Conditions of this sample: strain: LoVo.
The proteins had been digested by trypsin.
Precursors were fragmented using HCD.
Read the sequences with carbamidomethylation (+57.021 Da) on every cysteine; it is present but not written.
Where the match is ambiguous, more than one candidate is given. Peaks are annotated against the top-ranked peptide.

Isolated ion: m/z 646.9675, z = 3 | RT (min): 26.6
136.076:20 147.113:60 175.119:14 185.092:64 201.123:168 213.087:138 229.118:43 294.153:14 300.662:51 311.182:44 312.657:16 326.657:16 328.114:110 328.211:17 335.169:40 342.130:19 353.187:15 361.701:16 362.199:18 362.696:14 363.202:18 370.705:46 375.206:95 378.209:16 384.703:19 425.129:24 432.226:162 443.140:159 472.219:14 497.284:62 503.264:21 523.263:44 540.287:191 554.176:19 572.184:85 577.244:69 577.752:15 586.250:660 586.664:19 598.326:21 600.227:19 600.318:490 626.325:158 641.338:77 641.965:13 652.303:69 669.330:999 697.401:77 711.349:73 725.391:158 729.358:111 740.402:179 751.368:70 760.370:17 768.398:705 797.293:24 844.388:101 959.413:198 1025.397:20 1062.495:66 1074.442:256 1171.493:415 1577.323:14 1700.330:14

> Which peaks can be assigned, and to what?
y(1) at 147.113; int. PD-28 at 185.092; int. EV-28 at 201.123; int. PD at 213.087; int. EV at 229.118; y(6)^2 at 300.662; b(2)-17 at 311.182; b(5)-17^2 at 326.657; int. PDD at 328.114; b(2) at 328.211; b(5)^2 at 335.169; int. PDE at 342.130; y(3) at 375.206; b(6)^2 at 384.703; y(4) at 432.226; int. PDDD at 443.140; y(5) at 503.264; b(4)-17 at 523.263; b(4) at 540.287; int. PDDDE at 572.184; y(11)-18^2 at 577.244; y(11)^2 at 586.250; y(6) at 600.318; a(5) at 641.338; b(5)-17 at 652.303; b(5) at 669.330; y(7)-18 at 711.349; y(7) at 729.358; a(6) at 740.402; b(6)-17 at 751.368; b(6) at 768.398; y(8) at 844.388; y(9) at 959.413; y(10) at 1074.442; y(11) at 1171.493

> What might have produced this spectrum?
[Carbamyl]-KRPDEVPDDDEPAGPMK
ID confidence: almost certain
Alternative assignments: nothing close

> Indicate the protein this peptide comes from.
Neuroplastin (NPTN, Q9Y639), residues 364 to 380.

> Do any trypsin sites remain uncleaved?
1, after K1.

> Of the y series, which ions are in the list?
y1, y3, y4, y5, y6, y7, y8, y9, y10 and y11.

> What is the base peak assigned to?
m/z 669.330 is b(5): the first 5 residues (KRPDE), charge 1+.